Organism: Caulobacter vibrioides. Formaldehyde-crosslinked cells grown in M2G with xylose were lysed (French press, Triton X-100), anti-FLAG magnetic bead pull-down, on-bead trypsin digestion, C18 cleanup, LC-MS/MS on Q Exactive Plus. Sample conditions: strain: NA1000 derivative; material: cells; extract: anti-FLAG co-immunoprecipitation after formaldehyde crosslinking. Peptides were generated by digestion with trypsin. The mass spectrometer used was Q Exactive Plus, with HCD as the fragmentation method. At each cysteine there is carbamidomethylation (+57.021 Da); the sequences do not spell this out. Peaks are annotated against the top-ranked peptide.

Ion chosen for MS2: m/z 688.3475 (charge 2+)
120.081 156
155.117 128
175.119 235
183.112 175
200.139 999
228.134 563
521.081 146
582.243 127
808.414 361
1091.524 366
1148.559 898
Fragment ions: y1 at 175.119, a2 at 200.139, b2 at 228.134, y4 at 582.243, y6 at 808.414, y9 at 1091.524, y10 at 1148.559
Best hit: NLGPADLLEYDR
Confidence in the match: high
Theoretical neutral mass: 1374.6779 Da; Precursor mass error: +1.8 ppm; Share of listed intensity explained: 85%; From protein: phosphoenolpyruvate--protein phosphotransferase (ptsP, A0A0H3C823); Residues: 341-352